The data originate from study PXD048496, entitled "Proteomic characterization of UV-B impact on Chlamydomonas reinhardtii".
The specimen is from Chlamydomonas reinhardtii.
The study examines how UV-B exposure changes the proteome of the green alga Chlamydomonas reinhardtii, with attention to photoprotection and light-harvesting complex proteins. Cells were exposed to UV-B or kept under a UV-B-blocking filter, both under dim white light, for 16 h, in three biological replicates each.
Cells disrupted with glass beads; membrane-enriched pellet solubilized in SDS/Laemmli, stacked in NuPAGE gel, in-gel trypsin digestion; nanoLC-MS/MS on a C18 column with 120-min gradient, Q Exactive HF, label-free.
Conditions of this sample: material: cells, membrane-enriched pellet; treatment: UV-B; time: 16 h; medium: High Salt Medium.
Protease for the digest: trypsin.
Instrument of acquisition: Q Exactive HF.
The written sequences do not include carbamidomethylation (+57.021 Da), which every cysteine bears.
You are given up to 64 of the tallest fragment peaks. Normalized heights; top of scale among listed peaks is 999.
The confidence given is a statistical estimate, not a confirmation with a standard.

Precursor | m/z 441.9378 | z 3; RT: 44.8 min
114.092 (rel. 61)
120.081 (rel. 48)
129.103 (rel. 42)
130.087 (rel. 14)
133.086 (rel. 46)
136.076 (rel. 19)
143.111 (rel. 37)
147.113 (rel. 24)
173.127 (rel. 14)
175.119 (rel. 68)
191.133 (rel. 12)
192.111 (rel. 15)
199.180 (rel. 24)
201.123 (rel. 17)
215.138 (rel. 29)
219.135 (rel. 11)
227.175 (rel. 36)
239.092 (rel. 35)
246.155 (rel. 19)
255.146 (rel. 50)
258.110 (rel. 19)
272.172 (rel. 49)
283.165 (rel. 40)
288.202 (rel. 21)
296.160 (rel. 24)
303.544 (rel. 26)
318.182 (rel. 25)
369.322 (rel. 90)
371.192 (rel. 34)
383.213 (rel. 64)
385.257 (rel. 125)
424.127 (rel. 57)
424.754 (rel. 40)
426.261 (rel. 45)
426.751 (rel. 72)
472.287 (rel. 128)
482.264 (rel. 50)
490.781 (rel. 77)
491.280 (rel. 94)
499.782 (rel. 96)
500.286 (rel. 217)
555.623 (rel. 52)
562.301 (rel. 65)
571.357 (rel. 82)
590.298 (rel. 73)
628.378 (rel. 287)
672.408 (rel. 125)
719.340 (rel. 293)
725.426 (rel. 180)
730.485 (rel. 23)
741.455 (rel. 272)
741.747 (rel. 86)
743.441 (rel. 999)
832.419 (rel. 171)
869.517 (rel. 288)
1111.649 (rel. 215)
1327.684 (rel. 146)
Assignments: 175.119 (y1) | 255.146 (y2-NH3) | 272.172 (y2) | 371.192 (int(LEQ)) | 385.257 (y3) | 426.261 (y7-H2O 2+) | 426.751 (y7-NH3 2+) | 482.264 (y4-H2O) | 490.781 (y8-H2O 2+) | 491.280 (y8-NH3 2+) | 499.782 (y8 2+) | 500.286 (y4) | 628.378 (y5) | 741.455 (y6) | 869.517 (y7) | 1111.649 (y9)
Candidates:
1) VLLEQLKDLPR	almost certain, 99%
Chemical formula: C60H106N16O17
Mass error: -0.5 ppm
Intensity explained: 38%
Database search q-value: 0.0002
Protein: Clathrin heavy chain (CHLRE_02g101400v5, A0A2K3E2B8)
Observed mass: 1322.792 Da
Stretches of unproven order: V1-L2